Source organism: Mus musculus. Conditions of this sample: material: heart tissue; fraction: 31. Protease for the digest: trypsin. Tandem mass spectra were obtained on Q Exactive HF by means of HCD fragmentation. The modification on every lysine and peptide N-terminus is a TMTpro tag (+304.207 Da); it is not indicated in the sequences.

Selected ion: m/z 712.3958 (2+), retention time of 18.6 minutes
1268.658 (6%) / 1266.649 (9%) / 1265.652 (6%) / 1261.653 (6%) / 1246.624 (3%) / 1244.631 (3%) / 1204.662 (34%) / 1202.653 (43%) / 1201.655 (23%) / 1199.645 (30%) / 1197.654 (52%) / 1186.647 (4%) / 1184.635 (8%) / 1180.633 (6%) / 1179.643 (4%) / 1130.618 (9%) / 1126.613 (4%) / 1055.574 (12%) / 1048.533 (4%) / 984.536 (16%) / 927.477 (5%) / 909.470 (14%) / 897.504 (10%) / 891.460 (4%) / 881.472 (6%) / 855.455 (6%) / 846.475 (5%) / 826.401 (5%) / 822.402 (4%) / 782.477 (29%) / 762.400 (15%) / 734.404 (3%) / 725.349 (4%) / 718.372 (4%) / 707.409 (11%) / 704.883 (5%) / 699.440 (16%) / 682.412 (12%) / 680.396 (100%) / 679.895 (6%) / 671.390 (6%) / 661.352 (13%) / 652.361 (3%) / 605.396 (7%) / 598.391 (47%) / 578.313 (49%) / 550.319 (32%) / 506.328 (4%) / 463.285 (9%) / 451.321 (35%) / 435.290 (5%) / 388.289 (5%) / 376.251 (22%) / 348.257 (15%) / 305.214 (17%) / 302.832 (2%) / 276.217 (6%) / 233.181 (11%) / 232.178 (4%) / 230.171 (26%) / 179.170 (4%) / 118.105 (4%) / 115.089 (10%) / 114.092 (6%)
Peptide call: ASDM(ox)TFK
Est. probability: 99%
Modified residues: oxidation on M4; Monoisotopic mass: 1422.7674 Da; Error: +6.8 ppm; Matched intensity: 53%; From protein: Myosin-6 (Myh6, Q02566); Location: 544-550; Species: Mus musculus; Precursor neutral mass: 1422.777 Da
Peak assignments:
cleaved tag: 305.214
a1: 348.257
b1: 376.251
a2: 435.290
y1: 451.321
b2: 463.285
a3: 550.319
b3: 578.313
y2: 598.391
b4-CH4SO: 661.352
prec-CH4SO++: 680.396
y3-NH3: 682.412
y3: 699.440
b4: 725.349
b5-CH4SO: 762.400
y4-CH4SO: 782.477
b5: 826.401
y4: 846.475
y5-CH4SO: 897.504
b6-CH4SO: 909.470
y6-CH4SO: 984.536
y6: 1048.533